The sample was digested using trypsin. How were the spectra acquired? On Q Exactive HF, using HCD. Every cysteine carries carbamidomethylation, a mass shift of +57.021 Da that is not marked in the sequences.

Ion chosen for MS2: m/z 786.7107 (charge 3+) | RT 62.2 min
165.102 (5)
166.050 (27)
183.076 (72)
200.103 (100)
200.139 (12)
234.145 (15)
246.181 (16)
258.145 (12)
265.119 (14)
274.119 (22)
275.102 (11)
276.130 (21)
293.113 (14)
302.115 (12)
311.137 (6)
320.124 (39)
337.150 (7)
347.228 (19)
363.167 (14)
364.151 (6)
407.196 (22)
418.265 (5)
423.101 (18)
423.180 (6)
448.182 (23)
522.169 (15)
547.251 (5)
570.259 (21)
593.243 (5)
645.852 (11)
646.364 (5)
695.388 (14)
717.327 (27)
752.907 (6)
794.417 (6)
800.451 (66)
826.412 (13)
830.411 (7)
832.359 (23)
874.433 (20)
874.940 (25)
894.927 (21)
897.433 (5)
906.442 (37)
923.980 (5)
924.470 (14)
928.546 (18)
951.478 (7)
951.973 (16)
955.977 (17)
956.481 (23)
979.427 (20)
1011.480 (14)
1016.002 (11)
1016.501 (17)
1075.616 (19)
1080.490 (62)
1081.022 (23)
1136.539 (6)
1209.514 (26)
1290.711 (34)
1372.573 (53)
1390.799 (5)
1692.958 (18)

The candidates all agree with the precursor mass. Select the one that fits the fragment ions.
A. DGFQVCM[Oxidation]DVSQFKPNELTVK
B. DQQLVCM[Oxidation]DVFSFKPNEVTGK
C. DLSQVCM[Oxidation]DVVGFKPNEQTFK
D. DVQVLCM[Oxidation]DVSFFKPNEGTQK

DGFQVCM[Oxidation]DVSQFKPNELTVK, listed as A.

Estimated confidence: 0.99
Fragment matches: y2 = 246.181; b3-18 = 302.115; b3 = 320.124; y3 = 347.228; int. CM[Oxidation]D = 423.101; b4 = 448.182; int. VCM[Oxidation]D = 522.169; b5 = 547.251; y11^2 = 645.852; y12^2 = 695.388; y13^2 = 752.907; y14-64^2 = 794.417; y7 = 800.451; y14^2 = 826.412; y15-64^2 = 874.433; y15-64^2 isotope = 874.940; y15-18^2 = 897.433; y15^2 = 906.442; y8 = 928.546; y16^2 = 955.977; y16^2 isotope = 956.481; y17-17^2 = 1011.480; y9 = 1075.616; y11 = 1290.711
Likely also present: AQYETFDFYMEK (2+, m/z 786.34): b2 = 200.103; b3 = 363.167; y3 = 407.196; y4 = 570.259; y5 = 717.327; y6 = 832.359; y7 = 979.427; y9 = 1209.514; y10 = 1372.573